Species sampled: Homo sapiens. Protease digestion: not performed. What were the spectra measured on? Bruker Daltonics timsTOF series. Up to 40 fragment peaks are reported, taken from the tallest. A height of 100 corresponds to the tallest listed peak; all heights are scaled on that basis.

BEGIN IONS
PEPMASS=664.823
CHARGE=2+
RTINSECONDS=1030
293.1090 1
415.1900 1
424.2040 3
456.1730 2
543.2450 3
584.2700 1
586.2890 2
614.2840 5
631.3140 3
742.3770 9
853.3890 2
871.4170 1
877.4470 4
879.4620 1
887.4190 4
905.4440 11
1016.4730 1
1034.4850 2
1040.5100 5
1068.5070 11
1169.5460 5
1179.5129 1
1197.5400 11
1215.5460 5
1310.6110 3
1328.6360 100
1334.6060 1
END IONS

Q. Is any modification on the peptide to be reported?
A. No, nothing to report.

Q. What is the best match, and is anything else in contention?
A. REEQAKYYEL (prob. 99%)

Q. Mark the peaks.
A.
mz,ion
424.20,y(3)
415.19,b(3)
543.25,b(4)
614.28,b(5)
742.38,b(6)
905.44,b(7)
1068.51,b(8)
1197.54,b(9)
887.42,b(7)-H2O
586.29,a(5)
877.45,a(7)
1040.51,a(8)
1169.55,a(9)
1328.64,prec
456.17,YYE internal
584.27,KYYE internal

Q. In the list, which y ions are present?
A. y3.

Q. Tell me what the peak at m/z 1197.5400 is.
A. m/z 1197.5400 is labelled b(9), which refers to the first 9 residues (REEQAKYYE), charge 1+.

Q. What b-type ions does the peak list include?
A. b3, b4, b5, b6, b7, b8 and b9.